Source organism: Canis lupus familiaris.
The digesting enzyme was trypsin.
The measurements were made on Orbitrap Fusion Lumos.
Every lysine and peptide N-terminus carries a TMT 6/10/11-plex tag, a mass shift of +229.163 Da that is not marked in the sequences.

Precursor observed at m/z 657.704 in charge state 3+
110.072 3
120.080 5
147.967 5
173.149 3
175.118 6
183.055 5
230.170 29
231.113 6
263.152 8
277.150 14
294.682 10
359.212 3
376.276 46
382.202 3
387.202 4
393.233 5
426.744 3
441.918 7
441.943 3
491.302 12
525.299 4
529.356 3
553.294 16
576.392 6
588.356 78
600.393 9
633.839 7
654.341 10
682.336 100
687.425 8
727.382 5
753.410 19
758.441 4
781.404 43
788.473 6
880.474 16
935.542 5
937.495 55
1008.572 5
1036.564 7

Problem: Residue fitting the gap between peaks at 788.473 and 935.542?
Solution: They sit 147.069 apart, and that matches phenylalanine (F) (residue mass 147.068).

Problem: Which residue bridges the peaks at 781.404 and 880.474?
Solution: They sit 99.070 apart, and that matches valine (V) (residue mass 99.068).

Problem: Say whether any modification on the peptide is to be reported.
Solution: No modification to report.

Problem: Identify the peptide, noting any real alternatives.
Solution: EGHEVVGVFTVPDK [firm, 99%]

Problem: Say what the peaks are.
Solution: 110.07 is H immonium | 120.08 is F immonium | 230.17 is whole tag | 277.15 is b(3)²⁺ | 294.68 is y(3)²⁺ | 359.21 is b(1) | 376.28 is y(1) | 382.20 is b(5)-H2O²⁺ | 491.30 is y(2) | 525.30 is a(3) | 553.29 is b(3) | 588.36 is y(3) | 633.84 is b(10)-H2O²⁺ | 654.34 is a(4) | 682.34 is b(4) | 687.43 is y(4) | 753.41 is a(5) | 781.40 is b(5) | 788.47 is y(5) | 880.47 is b(6) | 935.54 is y(6) | 937.50 is b(7) | 1008.57 is a(8) | 1036.56 is b(8)

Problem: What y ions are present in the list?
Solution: y1, y2, y3, y4, y5 and y6.